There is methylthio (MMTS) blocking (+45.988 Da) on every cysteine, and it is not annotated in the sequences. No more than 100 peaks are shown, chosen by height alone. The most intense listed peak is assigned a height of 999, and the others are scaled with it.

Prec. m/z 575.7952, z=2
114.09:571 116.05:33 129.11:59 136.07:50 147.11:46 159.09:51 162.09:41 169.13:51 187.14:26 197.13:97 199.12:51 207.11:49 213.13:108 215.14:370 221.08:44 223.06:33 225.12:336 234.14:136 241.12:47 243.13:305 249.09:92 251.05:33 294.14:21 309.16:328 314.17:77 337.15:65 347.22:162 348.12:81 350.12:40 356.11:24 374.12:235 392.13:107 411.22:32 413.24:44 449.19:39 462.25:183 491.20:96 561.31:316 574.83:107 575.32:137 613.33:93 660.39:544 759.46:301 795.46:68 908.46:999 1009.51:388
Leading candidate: (ac)-VTCVVVDISK
ID confidence: 0.80
Neutral mass: 1149.576 Da
Fragment matches: a1 (114.09), y1 (147.11), a2 (215.14), TC-CO internal (223.06), b2-H2O (225.12), y2 (234.14), b2 (243.13), TC internal (251.05), VVD internal (314.17), b3-H2O (374.12), b3 (392.13), VVVD internal (413.24), TCVV internal (449.19), y4 (462.25), b4 (491.20), y6 (660.39), y7 (759.46), y8 (908.46), y9 (1009.51)

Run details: The peptides result from digestion with trypsin. Instrument = LTQ Orbitrap Elite.